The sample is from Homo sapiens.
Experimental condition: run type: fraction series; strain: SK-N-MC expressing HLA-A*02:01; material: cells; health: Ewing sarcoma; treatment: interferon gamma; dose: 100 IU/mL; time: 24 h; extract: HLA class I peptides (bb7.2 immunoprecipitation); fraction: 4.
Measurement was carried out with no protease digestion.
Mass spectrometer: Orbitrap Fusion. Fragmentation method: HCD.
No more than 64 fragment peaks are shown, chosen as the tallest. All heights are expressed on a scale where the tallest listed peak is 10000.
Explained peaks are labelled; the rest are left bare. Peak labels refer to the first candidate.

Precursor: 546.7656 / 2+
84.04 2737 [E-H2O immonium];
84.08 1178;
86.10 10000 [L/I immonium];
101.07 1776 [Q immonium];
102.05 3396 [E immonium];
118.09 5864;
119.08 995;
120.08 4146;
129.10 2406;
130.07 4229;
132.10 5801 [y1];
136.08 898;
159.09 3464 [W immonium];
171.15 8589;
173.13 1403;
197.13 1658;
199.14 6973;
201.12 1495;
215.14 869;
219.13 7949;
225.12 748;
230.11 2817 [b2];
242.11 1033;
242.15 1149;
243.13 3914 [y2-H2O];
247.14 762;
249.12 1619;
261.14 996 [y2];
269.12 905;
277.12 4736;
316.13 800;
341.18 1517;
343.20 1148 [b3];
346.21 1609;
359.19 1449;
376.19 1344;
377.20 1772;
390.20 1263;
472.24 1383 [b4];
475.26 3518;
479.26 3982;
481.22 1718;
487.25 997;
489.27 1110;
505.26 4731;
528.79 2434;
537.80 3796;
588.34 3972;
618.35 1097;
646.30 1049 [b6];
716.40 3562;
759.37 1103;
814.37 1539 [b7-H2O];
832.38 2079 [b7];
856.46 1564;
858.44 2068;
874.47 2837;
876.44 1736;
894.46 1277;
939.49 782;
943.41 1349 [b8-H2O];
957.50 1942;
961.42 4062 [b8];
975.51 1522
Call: TQLESSWEL (confidence 99%)
Modified residues: none
Precursor mass error: +2.9 ppm
Share of listed intensity explained: 29%
Cleavages seen: 6 of 8
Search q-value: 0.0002
Source protein: E3 ubiquitin-protein ligase HECTD1 (HECTD1, Q9ULT8)
Precursor neutral mass: 1091.517 Da
Stretches of unproven order: T1-Q2
Probably mixed in: VVFEIQGTTV (2+, m/z 546.80): y1 118.09, b2 199.14, y2 219.13, b3 346.21, y4 377.20, b4 475.26, y5 505.26, b5 588.34, y6 618.35, b6 716.40, b8 874.47, y8 894.46, b9 975.51